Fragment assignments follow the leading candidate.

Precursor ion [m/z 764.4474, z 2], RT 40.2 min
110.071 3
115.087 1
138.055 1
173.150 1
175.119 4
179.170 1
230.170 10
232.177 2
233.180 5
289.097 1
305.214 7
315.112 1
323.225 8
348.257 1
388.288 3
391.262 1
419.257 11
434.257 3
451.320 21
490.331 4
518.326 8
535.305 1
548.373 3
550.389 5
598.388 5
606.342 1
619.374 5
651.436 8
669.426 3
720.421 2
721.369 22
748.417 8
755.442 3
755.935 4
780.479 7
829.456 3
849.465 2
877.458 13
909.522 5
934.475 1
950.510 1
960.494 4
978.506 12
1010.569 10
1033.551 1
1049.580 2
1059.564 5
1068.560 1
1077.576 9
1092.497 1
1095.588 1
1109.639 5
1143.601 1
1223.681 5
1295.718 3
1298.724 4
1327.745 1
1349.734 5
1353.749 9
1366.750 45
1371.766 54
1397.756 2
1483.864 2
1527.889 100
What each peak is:
- 305.214: tag ion
- 391.262: a1
- 419.257: b1
- 451.320: y1
- 490.331: a2
- 518.326: b2
- 550.389: y2
- 619.374: b3
- 651.436: y3
- 720.421: a4
- 748.417: b4
- 755.442: precursor-H2O 2+
- 755.935: precursor-NH3 2+
- 780.479: y4
- 849.465: a5
- 877.458: b5
- 909.522: y5
- 950.510: a6
- 960.494: b6-H2O
- 978.506: b6
- 1010.569: y6
- 1049.580: a7
- 1059.564: b7-H2O
- 1077.576: b7
- 1109.639: y7
- 1527.889: precursor
Suggested sequence: [TMTpro]-NVTEETVK[TMTpro] - 99%
Calculated monoisotopic mass: 1526.8801 Da
Explained intensity: 54%
Backbone bonds with an ion: 7 of 7
From protein: Phosphatidylinositol-3,4,5-trisphosphate-dependent Rac exchange factor 2 (Prex2, A0ABK0L6V7)
Position in protein: 56-63
Organism: Rattus norvegicus
Residues the ladder does not order: none

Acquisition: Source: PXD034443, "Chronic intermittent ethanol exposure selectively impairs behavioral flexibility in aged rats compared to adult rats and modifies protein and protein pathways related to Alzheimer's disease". The specimen is from Rattus norvegicus. Experimental condition: material: hippocampus; time: young adult (8 weeks old at start); tmt mix: ethanol gavage and water gavage rats; fraction: 19. Proteins were subjected to digestion with trypsin. Measurements were performed with Q Exactive HF as the instrument.